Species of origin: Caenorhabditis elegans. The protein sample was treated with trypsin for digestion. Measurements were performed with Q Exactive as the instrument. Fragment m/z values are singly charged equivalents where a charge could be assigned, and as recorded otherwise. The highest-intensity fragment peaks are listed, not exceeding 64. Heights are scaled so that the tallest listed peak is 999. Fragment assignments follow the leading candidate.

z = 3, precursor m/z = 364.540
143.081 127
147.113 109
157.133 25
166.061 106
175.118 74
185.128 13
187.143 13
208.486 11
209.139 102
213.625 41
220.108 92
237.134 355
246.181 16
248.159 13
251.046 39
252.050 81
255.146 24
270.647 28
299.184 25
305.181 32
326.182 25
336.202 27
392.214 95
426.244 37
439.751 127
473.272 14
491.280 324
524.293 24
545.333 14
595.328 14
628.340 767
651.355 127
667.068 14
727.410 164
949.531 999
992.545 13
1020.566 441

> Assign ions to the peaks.
143.081	b2
175.118	y1
213.625	y4^2
255.146	y2-NH3
299.184	int. AAR
326.182	y7^2
426.244	y4
439.751	y9^2
595.328	b7
651.355	y7
949.531	y10
1020.566	y11

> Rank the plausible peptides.
AAAARPGAPGPR
ID confidence: 0.99

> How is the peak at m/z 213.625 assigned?
The peak at m/z 213.625 belongs to y4^2, i.e. the last 4 residues (PGPR), charge 2+.